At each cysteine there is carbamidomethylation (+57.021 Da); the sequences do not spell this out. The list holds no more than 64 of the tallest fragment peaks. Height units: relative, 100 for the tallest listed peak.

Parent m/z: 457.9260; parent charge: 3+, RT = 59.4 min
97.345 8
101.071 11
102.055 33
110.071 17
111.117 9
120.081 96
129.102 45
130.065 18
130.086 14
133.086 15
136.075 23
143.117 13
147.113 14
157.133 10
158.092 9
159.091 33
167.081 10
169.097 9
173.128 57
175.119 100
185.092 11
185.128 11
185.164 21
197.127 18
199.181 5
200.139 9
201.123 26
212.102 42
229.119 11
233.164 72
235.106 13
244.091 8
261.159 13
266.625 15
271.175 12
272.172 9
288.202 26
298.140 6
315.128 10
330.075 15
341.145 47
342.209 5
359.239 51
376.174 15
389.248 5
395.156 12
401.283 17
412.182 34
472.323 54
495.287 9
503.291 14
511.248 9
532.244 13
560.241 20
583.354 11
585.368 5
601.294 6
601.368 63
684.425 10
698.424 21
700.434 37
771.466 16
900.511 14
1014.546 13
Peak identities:
m/z 175.119: y1 +R
m/z 288.202: y2 +I
m/z 359.239: y3 +A
m/z 472.323: y4 +I
m/z 601.368: y5 +E
m/z 700.434: y6 +V
m/z 771.466: y7 +A
m/z 900.511: y8 +E
m/z 1014.546: y9 +N
m/z 261.159: b2 +FI
m/z 601.294: b5 +PNE
m/z 158.092: y1-NH3
m/z 271.175: y2-NH3
m/z 342.209: y3-NH3
m/z 583.354: y5-H2O
m/z 233.164: a2
m/z 157.133: internal IA-CO
m/z 185.128: internal IA
m/z 201.123: internal VE-CO
m/z 212.102: internal PN
m/z 229.119: internal VE
m/z 244.091: internal NE
m/z 315.128: internal NEA
m/z 341.145: internal PNE
m/z 412.182: internal PNEA
m/z 511.248: internal PNEAV
m/z 102.055: Imm-E
m/z 120.081: Imm-F
Top hit: FIPNEAVEIAIR [0.99]
Modified residues: none; Calculated mass: 1370.7558 Da; Explained intensity: 60%; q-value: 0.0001; Protein: Stage IV sporulation protein A (Moth_1319, Q2RIV7); Residues: 75-86; Species: Moorella thermoacetica; Neutral mass: 1370.756 Da

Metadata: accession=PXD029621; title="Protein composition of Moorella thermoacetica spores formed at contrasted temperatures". Taxon: Moorella thermoacetica ATCC 39073. Conditions of this sample: strain: ATCC 39073; material: spores; treatment: sporulation at 55 °C; medium: meat liver agar; extract: total spore protein extract. The proteins were cleaved with trypsin. Fragment spectra were generated by HCD and measured on Exactive Plus.